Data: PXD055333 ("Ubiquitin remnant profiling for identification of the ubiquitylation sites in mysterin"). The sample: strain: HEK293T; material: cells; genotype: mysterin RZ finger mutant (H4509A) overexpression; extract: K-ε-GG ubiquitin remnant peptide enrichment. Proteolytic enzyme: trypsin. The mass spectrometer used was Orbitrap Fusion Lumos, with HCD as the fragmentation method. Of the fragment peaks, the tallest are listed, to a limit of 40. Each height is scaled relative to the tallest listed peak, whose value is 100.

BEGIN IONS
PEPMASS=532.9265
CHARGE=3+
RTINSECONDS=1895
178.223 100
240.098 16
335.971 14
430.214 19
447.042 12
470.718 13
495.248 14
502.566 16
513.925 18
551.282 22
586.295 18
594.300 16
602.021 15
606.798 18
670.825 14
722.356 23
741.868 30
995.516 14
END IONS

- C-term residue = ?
  R, arginine.

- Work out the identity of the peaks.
  240.098 (b2+); 430.214 (y6++); 551.282 (y7++); 594.300 (y4+); 606.798 (y8-NH3++); 670.825 (y9-NH3++); 722.356 (y5+)

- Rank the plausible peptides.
  [Gln->pyro-Glu]-QQQQK[GG]HQYQQR (confidence 0.99)